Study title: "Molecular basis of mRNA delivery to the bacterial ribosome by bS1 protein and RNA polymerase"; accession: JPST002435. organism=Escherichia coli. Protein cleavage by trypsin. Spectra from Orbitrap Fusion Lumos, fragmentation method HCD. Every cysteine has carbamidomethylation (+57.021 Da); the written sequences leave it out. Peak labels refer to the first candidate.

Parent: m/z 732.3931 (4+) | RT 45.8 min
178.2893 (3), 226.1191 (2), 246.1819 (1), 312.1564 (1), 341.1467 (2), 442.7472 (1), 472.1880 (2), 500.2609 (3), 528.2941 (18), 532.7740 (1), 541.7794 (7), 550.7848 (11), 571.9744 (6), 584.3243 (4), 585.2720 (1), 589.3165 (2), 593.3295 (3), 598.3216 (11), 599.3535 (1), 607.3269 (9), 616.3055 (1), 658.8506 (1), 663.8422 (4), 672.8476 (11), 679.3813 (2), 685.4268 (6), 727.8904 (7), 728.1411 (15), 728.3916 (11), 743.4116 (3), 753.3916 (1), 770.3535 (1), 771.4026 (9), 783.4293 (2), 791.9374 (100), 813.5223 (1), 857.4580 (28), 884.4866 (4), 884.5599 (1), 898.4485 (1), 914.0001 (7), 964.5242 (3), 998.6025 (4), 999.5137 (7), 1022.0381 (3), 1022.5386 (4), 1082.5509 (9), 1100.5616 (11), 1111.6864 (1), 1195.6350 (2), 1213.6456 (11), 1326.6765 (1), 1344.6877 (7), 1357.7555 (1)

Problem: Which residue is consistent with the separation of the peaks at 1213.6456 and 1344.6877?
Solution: The residue mass of methionine (M) is 131.0405, which matches the gap of 131.0421.

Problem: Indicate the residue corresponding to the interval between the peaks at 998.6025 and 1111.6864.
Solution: The step is 113.0839; leucine or isoleucine (L/I) has residue mass 113.0841 and matches it.

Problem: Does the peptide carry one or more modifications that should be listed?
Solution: No.

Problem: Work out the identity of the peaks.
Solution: 246.1819 [y2 +VK] | 685.4268 [y7] | 813.5223 [y8 +K] | 884.5599 [y9 +A] | 998.6025 [y10 +N] | 1111.6864 [y11 +I] | 1357.7555 [y13 +DM] | 679.3813 [y13++] | 743.4116 [y14++ +Q] | 791.9374 [y15++ +P] | 528.2941 [y15+++] | 857.4580 [y16++ +M] | 571.9744 [y16+++] | 914.0001 [y17++ +L] | 964.5242 [y18++ +T] | 1022.0381 [y19++ +D] | 599.3535 [b5] | 771.4026 [b7 +GD] | 884.4866 [b8 +L] | 442.7472 [b8++] | 999.5137 [b9 +D] | 500.2609 [b9++] | 1100.5616 [b10 +T] | 550.7848 [b10++] | 1213.6456 [b11 +L] | 607.3269 [b11++] | 1344.6877 [b12 +M] | 672.8476 [b12++] | 783.4293 [y15-NH3++] | 753.3916 [b7-H2O] | 1082.5509 [b10-H2O] | 541.7794 [b10-H2O++] | 1195.6350 [b11-H2O] | 598.3216 [b11-H2O++] | 1326.6765 [b12-H2O] | 663.8422 [b12-H2O++] | 727.8904 [p-H2O++++] | 728.1411 [p-NH3++++] | 226.1191 [internal PQ] | 341.1467 [internal PQD] | 472.1880 [internal MPQD] | 585.2720 [internal PQDMI] | 728.3916 [p-NH3++++ 13C] | 1022.5386 [y19++ 13C]

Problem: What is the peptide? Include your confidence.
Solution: ERLSLGDLDTLMPQDMINAKPISAAVK (prob. 99%)